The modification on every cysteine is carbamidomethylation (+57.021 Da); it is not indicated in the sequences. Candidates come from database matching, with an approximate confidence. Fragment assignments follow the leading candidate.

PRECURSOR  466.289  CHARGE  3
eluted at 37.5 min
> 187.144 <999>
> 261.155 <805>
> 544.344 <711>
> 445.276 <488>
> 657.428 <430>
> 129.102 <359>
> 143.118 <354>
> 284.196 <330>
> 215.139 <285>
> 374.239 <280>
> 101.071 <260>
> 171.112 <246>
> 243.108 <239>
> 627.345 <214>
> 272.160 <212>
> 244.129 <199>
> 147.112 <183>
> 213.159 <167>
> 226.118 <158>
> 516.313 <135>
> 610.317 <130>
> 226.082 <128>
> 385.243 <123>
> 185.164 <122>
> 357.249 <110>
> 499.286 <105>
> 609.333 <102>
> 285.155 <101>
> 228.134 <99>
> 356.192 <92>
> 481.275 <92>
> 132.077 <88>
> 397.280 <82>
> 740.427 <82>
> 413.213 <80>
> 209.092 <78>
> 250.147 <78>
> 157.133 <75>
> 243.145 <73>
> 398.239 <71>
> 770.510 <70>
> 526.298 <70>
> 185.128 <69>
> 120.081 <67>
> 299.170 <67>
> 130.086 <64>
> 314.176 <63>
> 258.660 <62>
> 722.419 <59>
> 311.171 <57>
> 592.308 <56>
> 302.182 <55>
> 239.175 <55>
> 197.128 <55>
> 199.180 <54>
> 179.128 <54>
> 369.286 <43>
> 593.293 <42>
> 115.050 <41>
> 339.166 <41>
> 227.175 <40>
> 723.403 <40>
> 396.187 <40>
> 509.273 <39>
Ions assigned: 147.112 y1 | 261.155 y2 | 374.239 y3 | 445.276 y4 | 544.344 y5 | 657.428 y6 | 770.510 y7 | 215.139 b2 | 272.160 b3 | 385.243 b4 | 499.286 b5 | 627.345 b6 | 740.427 b7 | 129.102 y1-H2O | 130.086 y1-NH3 | 243.145 y2-H2O | 244.129 y2-NH3 | 197.128 b2-H2O | 481.275 b5-H2O | 609.333 b6-H2O | 610.317 b6-NH3 | 722.419 b7-H2O | 723.403 b7-NH3 | 187.144 a2 | 357.249 a4 | 143.118 internal-LG-CO | 157.133 internal-AI-CO | 171.112 internal-LG | 185.128 internal-AI | 185.164 internal-IV-CO | 199.180 internal-LI-CO | 213.159 internal-IV | 227.175 internal-LI | 228.134 internal-IN | 243.108 internal-NQ | 284.196 internal-LGI | 285.155 internal-GIN | 299.170 internal-AIN | 356.192 internal-INQ | 397.280 internal-LIVA | 398.239 internal-LGIN | 413.213 internal-GINQ | 101.071 imm. Q
Sequences that fit:
1. TLGINQLIVAINK (prob. 99%)
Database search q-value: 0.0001 | Measured neutral mass: 1395.845 Da | Order not shown by the fragments: T1-L2

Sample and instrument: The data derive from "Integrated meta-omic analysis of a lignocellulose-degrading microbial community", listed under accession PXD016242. Cells separated from substrate by centrifugation, bead-beating lysis, SDS-PAGE with each lane cut into 16 slices, in-gel trypsin digestion, C18 desalting; nanoLC-MS/MS on Q Exactive, 90 min gradient, data-dependent top-10, label-free quantification. Recorded for this sample: organism: SEM1b microbial consortium (Ruminiclostridium thermocellum, Coprothermobacter proteolyticus, Methanothermobacter thermautotrophicus and others); material: cells from culture; medium: spruce cellulose medium; time: 18 h. Protease used: trypsin. Fragmentation was carried out by HCD, with Q Exactive as the instrument.